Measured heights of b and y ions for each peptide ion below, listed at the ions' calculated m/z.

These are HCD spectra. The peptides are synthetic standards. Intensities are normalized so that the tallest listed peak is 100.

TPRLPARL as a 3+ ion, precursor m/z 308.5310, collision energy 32
BEGIN PEAKS
132.102(4%) (y1)
178.108(4%) (b3++)
228.650(7%) (y4++)
283.176(2%) (b5++)
288.203(6%) (y2)
359.240(32%) (y3)
363.243(14%) (y6++)
411.769(100%) (y7++)
456.293(75%) (y4)
468.293(4%) (b4)
569.377(22%) (y5)
END PEAKS

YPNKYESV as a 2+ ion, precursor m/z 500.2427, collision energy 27
BEGIN PEAKS
118.086(9%) (y1)
205.118(16%) (y2)
261.123(8%) (b2)
418.711(100%) (y7++)
441.703(5%) (b7++)
503.261(6%) (b4)
625.319(4%) (y5)
739.362(20%) (y6)
795.367(11%) (b6)
836.415(37%) (y7)
882.399(7%) (b7)
END PEAKS

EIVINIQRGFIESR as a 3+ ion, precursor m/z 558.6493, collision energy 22
BEGIN PEAKS
243.134(13%) (b2)
252.642(1%) (y4++)
262.151(1%) (y2)
342.202(5%) (b3)
391.194(3%) (y3)
432.738(7%) (y7++)
496.767(17%) (y8++)
504.278(5%) (y4)
512.301(1%) (b9++)
553.309(29%) (y9++)
610.331(100%) (y10++)
651.346(1%) (y5)
666.873(65%) (y11++)
708.367(4%) (y6)
716.407(71%) (y12++)
END PEAKS

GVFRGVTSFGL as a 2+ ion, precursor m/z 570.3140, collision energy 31
BEGIN PEAKS
132.102(35%) (y1)
157.097(5%) (b2)
189.123(100%) (y2)
336.192(24%) (y3)
423.224(5%) (y4)
460.267(7%) (b4)
504.767(7%) (b10++)
524.271(6%) (y5)
616.357(24%) (b6)
717.404(23%) (b7)
804.436(65%) (b8)
951.505(64%) (b9)
983.531(13%) (y9)
1008.526(54%) (b10)
END PEAKS

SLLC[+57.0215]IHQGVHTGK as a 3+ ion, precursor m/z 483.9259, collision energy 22
BEGIN PEAKS
201.123(13%) (b2)
314.207(2%) (b3)
432.228(2%) (y8++)
488.770(4%) (y9++)
568.785(18%) (y10++)
625.327(100%) (y11++)
681.869(2%) (y12++)
END PEAKS

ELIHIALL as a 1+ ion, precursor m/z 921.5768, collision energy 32
BEGIN PEAKS
243.134(6%) (b2)
245.186(2%) (y2)
356.218(3%) (b3)
493.277(100%) (b4)
566.366(17%) (y5)
606.361(48%) (b5)
677.398(54%) (b6)
679.450(2%) (y6)
790.482(20%) (b7)
END PEAKS

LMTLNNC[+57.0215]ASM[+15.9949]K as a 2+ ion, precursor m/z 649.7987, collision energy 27
BEGIN PEAKS
147.113(10%) (y1)
245.132(47%) (b2)
294.148(9%) (y2)
346.180(34%) (b3)
381.180(23%) (y3)
420.671(7%) (y7++)
452.217(13%) (y4)
477.213(7%) (y8++)
527.736(30%) (y9++)
573.307(2%) (b5)
593.257(14%) (y10++)
612.248(16%) (y5)
687.349(1%) (b6)
726.291(27%) (y6)
840.334(80%) (y7)
918.417(4%) (b8)
953.418(38%) (y8)
1005.449(1%) (b9)
1054.466(100%) (y9)
1185.506(7%) (y10)
END PEAKS

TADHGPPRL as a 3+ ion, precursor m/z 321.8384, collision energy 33
BEGIN PEAKS
132.102(2%) (y1)
173.092(3%) (b2)
213.093(3%) (b4++)
241.658(1%) (y4++)
288.203(7%) (y2)
338.698(19%) (y6++)
385.256(27%) (y3)
396.212(3%) (y7++)
431.730(2%) (y8++)
482.309(47%) (y4)
539.330(100%) (y5)
676.389(5%) (y6)
END PEAKS

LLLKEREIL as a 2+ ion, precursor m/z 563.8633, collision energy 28
BEGIN PEAKS
132.102(7%) (y1)
227.175(69%) (b2)
245.186(4%) (y2)
340.259(9%) (b3)
377.253(1%) (b6++)
394.237(15%) (y6++)
441.774(30%) (b7++)
450.779(100%) (y7++)
468.354(1%) (b4)
498.316(52%) (b8++)
507.321(70%) (y8++)
530.330(9%) (y4)
597.397(3%) (b5)
659.372(46%) (y5)
753.498(1%) (b6)
787.467(73%) (y6)
882.541(11%) (b7)
900.551(100%) (y7)
995.625(4%) (b8)
1013.635(8%) (y8)
END PEAKS

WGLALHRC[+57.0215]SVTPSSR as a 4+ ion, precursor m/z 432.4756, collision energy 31
BEGIN PEAKS
175.119(5%) (y1)
223.622(24%) (y4++)
244.108(3%) (b2)
262.151(4%) (y2)
274.145(3%) (y5++)
349.183(24%) (y3)
357.192(2%) (b3)
396.196(2%) (y10+++)
428.229(8%) (b4)
446.236(100%) (y4)
457.570(3%) (y12+++)
489.250(5%) (b13+++)
495.265(1%) (y13+++)
497.756(4%) (b8++)
514.272(8%) (y14+++)
518.261(2%) (b14+++)
525.261(6%) (y9++)
541.272(5%) (b9++)
547.283(16%) (y5)
593.791(18%) (y10++)
641.330(2%) (b11++)
650.333(9%) (y11++)
685.852(18%) (y12++)
994.504(2%) (b8)
END PEAKS

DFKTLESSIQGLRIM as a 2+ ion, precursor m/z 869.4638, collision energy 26
BEGIN PEAKS
263.103(4%) (b2)
263.142(3%) (y2)
391.198(18%) (b3)
419.243(33%) (y3)
492.245(27%) (b4)
532.328(4%) (y4)
589.349(34%) (y5)
605.329(20%) (b5)
717.408(27%) (y6)
734.372(26%) (b6)
738.396(100%) (b13++)
794.938(49%) (b14++)
811.950(79%) (y14++)
821.404(8%) (b7)
830.492(13%) (y7)
908.436(4%) (b8)
917.524(19%) (y8)
1004.556(42%) (y9)
1021.520(6%) (b9)
1133.598(34%) (y10)
1149.579(8%) (b10)
1246.682(20%) (y11)
1319.684(5%) (b12)
1347.730(18%) (y12)
END PEAKS

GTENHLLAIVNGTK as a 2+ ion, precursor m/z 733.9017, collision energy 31
BEGIN PEAKS
147.113(23%) (y1)
159.076(6%) (b2)
248.160(17%) (y2)
288.119(3%) (b3)
305.182(36%) (y3)
383.198(1%) (b7++)
418.717(1%) (b8++)
419.225(53%) (y4)
475.259(2%) (b9++)
518.293(47%) (y5)
533.324(31%) (y10++)
539.221(48%) (b5)
590.346(22%) (y11++)
610.325(4%) (b12++)
631.377(28%) (y6)
652.305(54%) (b6)
654.867(10%) (y12++)
702.414(63%) (y7)
705.391(8%) (y13++)
765.389(29%) (b7)
815.499(100%) (y8)
836.426(40%) (b8)
928.583(65%) (y9)
949.510(35%) (b9)
1048.579(18%) (b10)
1065.641(21%) (y10)
1162.621(6%) (b11)
1179.684(5%) (y11)
1219.643(4%) (b12)
1308.727(1%) (y12)
1320.691(3%) (b13)
END PEAKS

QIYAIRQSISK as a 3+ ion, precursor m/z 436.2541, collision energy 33
BEGIN PEAKS
147.113(47%) (y1)
234.145(64%) (y2)
242.150(4%) (b2)
347.229(5%) (y3)
359.714(11%) (y6++)
416.256(41%) (y7++)
434.261(6%) (y4)
451.775(97%) (y8++)
533.306(100%) (y9++)
562.320(4%) (y5)
580.825(8%) (b10++)
589.848(7%) (y10++)
718.421(8%) (y6)
831.505(9%) (y7)
902.542(10%) (y8)
1065.605(1%) (y9)
END PEAKS